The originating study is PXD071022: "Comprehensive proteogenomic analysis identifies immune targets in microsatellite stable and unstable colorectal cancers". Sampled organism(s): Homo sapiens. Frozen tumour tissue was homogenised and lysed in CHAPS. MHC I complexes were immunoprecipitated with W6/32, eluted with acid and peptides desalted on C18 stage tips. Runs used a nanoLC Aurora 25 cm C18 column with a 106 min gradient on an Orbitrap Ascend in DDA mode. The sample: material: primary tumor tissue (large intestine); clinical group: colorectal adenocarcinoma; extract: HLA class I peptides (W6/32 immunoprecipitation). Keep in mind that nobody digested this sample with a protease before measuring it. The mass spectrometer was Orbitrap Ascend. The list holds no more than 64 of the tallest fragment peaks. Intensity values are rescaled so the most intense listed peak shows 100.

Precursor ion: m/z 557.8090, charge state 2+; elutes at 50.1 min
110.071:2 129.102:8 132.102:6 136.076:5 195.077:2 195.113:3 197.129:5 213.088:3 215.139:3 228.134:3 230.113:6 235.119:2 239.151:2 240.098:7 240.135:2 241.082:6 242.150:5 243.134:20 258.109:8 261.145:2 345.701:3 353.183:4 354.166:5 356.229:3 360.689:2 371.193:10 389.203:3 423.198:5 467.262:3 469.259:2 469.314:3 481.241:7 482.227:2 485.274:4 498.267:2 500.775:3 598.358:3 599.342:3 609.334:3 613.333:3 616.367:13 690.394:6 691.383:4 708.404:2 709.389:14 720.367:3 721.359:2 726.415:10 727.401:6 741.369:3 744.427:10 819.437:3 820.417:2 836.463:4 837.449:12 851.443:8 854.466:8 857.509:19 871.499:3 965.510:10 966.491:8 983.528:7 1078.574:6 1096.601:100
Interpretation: QELQKVQEL (secure)
Monoisotopic mass: 1113.6030 Da | Matched intensity: 51% | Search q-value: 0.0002 | Protein: Myosin-14 (MYH14, Q7Z406) | Location: 876-884 | Stretches of unproven order: Q1-E2, K5-V6
Ion assignments:
m/z 243.134: y2-H2O
m/z 857.509: y7
m/z 709.389: b6-NH3
m/z 616.367: y5
m/z 837.449: b7-NH3
m/z 965.510: b8-H2O
m/z 371.193: b3
m/z 726.415: b6
m/z 744.427: y6
m/z 966.491: b8-NH3
m/z 258.109: b2
m/z 481.241: b4-H2O
m/z 240.098: b2-H2O
m/z 241.082: b2-NH3
m/z 230.113: a2
m/z 132.102: y1
m/z 727.401: y6-NH3
m/z 354.166: b3-NH3
m/z 242.150: internal LQ
m/z 485.274: internal KVQE
m/z 836.463: b7-H2O
m/z 353.183: b3-H2O
m/z 609.334: b5-H2O
m/z 469.314: internal LQKV
m/z 598.358: y5-H2O
m/z 356.229: internal QKV
m/z 599.342: y5-NH3
m/z 389.203: y3
m/z 228.134: internal VQ
m/z 482.227: b4-NH3
m/z 261.145: y2
m/z 708.404: b6-H2O